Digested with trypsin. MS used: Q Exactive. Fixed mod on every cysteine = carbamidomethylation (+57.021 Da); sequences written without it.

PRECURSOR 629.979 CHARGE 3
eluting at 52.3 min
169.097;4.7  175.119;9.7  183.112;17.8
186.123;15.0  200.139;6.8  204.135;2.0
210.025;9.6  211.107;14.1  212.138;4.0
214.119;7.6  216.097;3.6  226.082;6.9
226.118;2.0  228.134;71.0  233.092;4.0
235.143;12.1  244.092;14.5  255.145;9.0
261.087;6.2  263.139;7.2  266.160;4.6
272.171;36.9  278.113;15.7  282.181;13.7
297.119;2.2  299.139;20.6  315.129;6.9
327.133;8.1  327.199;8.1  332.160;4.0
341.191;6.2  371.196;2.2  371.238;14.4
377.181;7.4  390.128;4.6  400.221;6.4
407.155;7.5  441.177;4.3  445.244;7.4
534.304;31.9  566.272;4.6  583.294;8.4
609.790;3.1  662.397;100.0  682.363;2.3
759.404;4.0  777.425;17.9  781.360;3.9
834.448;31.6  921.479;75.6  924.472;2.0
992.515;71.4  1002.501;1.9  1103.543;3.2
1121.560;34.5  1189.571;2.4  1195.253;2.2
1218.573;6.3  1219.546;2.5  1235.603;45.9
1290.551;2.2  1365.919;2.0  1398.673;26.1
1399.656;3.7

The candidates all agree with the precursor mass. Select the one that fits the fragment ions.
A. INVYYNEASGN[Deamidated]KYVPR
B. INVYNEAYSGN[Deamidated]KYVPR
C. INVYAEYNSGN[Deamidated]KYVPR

The answer is INVYYNEASGN[Deamidated]KYVPR, option A. Matched b and y ion counts: 16 for A, 13 for B and 13 for C.

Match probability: 0.99
Fragment annotation:
ion	m/z
y1	175.119
y2	272.171
y3	371.238
y3(2+)	186.123
y4	534.304
y5	662.397
y6	777.425
y7	834.448
y8	921.479
y9	992.515
y10	1121.560
y11	1235.603
y12	1398.673
y13(2+)	781.360
b2	228.134
b3	327.199
y2-17	255.145
y10-18	1103.543
y11-17	1218.573
y11-17(2+)	609.790
b2-17	211.107
a2	200.139
int(NV)	214.119
int(ASG)	216.097
int(NE-18)	226.082
int(VY-28)	235.143
int(NE)	244.092
int(VY)	263.139
int(YN)	278.113
int(NEA-18)	297.119
int(YY-28)	299.139
int(NEA)	315.129
int(YY)	327.133
int(NVY)	377.181
int(YNE)	407.155
int(YYN)	441.177